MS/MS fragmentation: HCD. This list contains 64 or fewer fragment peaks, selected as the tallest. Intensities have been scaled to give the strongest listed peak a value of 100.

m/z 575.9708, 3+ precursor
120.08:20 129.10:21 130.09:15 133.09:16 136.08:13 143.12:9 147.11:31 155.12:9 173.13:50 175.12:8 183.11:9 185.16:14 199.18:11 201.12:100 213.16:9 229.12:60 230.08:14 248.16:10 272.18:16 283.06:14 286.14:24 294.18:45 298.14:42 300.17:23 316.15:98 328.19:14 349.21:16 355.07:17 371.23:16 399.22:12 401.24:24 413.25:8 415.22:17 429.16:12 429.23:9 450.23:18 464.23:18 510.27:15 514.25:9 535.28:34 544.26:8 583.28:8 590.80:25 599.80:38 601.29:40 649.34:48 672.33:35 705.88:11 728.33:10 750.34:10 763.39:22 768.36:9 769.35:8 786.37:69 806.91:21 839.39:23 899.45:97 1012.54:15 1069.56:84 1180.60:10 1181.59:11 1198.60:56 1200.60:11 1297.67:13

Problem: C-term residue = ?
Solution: Lysine, K.

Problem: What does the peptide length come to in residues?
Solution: A total of 16 residues.

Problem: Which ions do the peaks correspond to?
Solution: {"201.12": "b2", "316.15": "b3", "899.45": "y8", "1069.56": "y10", "786.37": "y7", "229.12": "internal DI", "1198.60": "y11", "173.13": "a2", "649.34": "y12(2+)", "298.14": "b3-H2O", "601.29": "y5", "599.80": "y11(2+)", "672.33": "y6", "535.28": "y10(2+)", "147.11": "y1", "590.80": "y11-H2O(2+)", "401.24": "a4", "286.14": "internal VEG", "763.39": "y14(2+)", "806.91": "y15(2+)", "129.10": "y1-H2O", "464.23": "y4", "450.23": "y8(2+)", "415.22": "internal SDIV", "349.21": "y3", "1012.54": "y9", "130.09": "y1-NH3", "328.19": "internal DIV", "185.16": "internal IV-CO", "1297.67": "y12", "399.22": "internal IVEG", "705.88": "y13(2+)", "1181.59": "y11-NH3", "1180.60": "y11-H2O", "248.16": "y2", "768.36": "y7-H2O", "183.11": "b2-H2O", "429.23": "b4", "213.16": "internal IV", "583.28": "y5-H2O", "769.35": "y7-NH3"}

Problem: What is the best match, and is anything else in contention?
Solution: LSDIVEGILNAHDTTK (99%)